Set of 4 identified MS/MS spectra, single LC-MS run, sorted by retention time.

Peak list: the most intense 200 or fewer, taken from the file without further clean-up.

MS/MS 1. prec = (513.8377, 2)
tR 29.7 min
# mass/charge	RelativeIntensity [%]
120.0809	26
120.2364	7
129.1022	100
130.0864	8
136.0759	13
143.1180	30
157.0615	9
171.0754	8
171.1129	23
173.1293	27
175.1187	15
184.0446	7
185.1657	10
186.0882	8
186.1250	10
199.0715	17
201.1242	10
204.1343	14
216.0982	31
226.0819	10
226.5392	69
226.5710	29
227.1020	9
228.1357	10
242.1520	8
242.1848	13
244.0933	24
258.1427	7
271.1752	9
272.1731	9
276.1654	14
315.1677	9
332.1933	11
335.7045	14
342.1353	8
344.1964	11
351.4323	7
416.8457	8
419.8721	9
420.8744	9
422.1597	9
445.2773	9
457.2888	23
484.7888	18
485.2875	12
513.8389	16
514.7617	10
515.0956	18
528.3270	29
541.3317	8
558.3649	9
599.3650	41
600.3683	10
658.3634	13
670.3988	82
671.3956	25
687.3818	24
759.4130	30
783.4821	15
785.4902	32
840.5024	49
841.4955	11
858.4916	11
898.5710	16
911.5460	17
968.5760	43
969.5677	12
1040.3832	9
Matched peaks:
ion	m/z
y2	204.1343
y3	332.1933
y4	445.2773
y5	558.3649
y7	785.4902
y8	898.5710
b2	242.1848
y1-H2O	129.1022
y1-NH3	130.0864
y2-H2O	186.1250
y3-NH3	315.1677
y5-NH3	541.3317
y5-NH3++	271.1752
prec++	513.8389
Proposed peptides:
- KLVQLLQGK (90%)

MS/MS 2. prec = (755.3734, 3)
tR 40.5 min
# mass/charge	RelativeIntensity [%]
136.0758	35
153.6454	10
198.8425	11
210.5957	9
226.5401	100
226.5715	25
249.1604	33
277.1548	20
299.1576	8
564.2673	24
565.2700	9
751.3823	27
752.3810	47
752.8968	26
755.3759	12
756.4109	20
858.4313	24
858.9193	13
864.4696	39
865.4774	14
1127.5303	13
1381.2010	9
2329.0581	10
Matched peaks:
ion	m/z
y6	751.3823
y7	864.4696
y13++	752.3810
y15++	858.4313
b2	277.1548
a2	249.1604
prec+++	755.3759
imm Y	136.0758
y7 13C	865.4774
Proposed peptides:
- YLSANPDPTNNNVIGYNNKR (90%)

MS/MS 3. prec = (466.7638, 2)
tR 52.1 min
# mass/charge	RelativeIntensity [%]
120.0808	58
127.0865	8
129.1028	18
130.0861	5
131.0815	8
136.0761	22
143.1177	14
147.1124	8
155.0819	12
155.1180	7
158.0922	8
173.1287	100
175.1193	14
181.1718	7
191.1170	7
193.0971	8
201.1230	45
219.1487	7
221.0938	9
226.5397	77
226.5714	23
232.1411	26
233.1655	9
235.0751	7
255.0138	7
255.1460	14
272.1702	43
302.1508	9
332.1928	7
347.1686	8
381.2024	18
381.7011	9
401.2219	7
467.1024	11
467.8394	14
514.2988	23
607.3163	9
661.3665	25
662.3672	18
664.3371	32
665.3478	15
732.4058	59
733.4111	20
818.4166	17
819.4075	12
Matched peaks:
ion	m/z
y1	175.1193
y2	272.1702
y3	401.2219
y4	514.2988
y6	732.4058
b2	201.1230
b6	661.3665
y1-NH3	158.0922
y2-NH3	255.1460
a2	173.1287
imm F	120.0808
b6 13C	662.3672
y6 13C	733.4111
Proposed peptides:
- SLAFIEPR (99%)

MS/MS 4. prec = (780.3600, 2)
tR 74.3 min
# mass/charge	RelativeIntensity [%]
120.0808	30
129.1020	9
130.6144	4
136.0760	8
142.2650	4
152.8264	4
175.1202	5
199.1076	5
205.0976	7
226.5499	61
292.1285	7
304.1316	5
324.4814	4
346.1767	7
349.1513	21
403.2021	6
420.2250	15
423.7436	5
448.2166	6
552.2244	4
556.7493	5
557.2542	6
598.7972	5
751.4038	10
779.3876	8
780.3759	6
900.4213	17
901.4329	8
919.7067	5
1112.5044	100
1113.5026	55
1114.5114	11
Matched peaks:
ion	m/z
y1	175.1202
y7	900.4213
y9	1112.5044
y9++	556.7493
b3	292.1285
b4	349.1513
b5	448.2166
a5	420.2250
GF internal	205.0976
imm F	120.0808
y9++ 13C	557.2542
y9 13C	1113.5026
y9 13C2	1114.5114
Proposed peptides:
- SGFGVPDSNEFFTR (90%)

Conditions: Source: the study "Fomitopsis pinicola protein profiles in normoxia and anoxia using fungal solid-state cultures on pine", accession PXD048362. Sample organism: Fomitopsis pinicola. Enzyme used for proteolysis: trypsin. MS instrument: Orbitrap Exploris 480.